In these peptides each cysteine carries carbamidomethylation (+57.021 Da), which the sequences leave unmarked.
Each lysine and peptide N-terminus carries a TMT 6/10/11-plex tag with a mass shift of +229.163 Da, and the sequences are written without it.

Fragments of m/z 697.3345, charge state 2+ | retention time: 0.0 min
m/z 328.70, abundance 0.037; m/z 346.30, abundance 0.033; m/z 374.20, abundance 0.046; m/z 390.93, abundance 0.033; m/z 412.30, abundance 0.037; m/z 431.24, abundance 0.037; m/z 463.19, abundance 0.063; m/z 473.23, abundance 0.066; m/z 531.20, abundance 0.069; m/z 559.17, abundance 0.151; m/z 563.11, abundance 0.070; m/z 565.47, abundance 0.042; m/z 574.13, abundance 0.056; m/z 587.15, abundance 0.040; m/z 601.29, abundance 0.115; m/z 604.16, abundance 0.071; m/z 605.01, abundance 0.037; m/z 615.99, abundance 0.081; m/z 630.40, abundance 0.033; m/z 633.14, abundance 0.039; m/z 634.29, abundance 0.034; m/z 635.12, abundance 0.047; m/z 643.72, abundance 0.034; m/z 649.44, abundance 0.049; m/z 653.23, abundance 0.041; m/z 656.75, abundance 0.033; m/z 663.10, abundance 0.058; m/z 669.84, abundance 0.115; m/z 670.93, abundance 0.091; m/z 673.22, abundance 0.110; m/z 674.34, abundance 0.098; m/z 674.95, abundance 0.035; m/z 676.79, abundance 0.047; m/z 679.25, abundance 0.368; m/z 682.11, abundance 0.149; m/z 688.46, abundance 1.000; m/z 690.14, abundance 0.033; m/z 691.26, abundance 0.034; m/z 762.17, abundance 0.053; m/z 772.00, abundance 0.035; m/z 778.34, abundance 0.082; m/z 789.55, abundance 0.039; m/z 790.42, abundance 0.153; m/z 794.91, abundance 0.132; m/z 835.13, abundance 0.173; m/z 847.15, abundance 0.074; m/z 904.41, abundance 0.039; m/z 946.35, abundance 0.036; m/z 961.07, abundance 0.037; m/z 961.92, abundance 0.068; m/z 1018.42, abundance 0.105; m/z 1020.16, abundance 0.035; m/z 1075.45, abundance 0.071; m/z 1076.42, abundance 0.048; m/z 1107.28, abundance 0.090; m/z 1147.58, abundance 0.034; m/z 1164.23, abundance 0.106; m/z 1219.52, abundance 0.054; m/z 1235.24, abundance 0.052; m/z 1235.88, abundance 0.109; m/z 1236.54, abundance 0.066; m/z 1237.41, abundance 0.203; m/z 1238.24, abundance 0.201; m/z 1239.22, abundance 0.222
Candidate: GSGQGSSGGGGGGSR
Confidence: very high
Competing matches: none in contention
Molecular formula: C49[13C]4H89N20[15N]O23
Calculated monoisotopic mass: 1392.6545 Da
Precursor mass error: -0.0 ppm
Explained intensity: 45%
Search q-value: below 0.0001
Protein's organism: Mus musculus
Precursor neutral mass: 1392.654 Da
Identified fragments: parent-H2O 2+ = 688.46, y_11 = 835.13, b_7 = 790.42, b_4 = 559.17, y_9-H2O = 673.22, b_11 = 1018.42, y_14 = 1107.28, y_10 = 778.34, b_5 = 615.99, b_8 = 847.15, b_12 = 1075.45, y_8 = 604.16, a_4 = 531.20, b_14 = 1219.52, b_12 isotope = 1076.42, b_2 = 374.20, y_8-NH3 = 587.15, b_9 = 904.41, y_8 isotope = 605.01, b_3 = 431.24, y_12-NH3 = 946.35, y_9 = 691.26

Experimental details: The sample derives from Mus musculus. The proteins were cleaved with trypsin. Precursor fragmentation: CID. Fragment masses are of low resolution, good to about 0.5 m/z.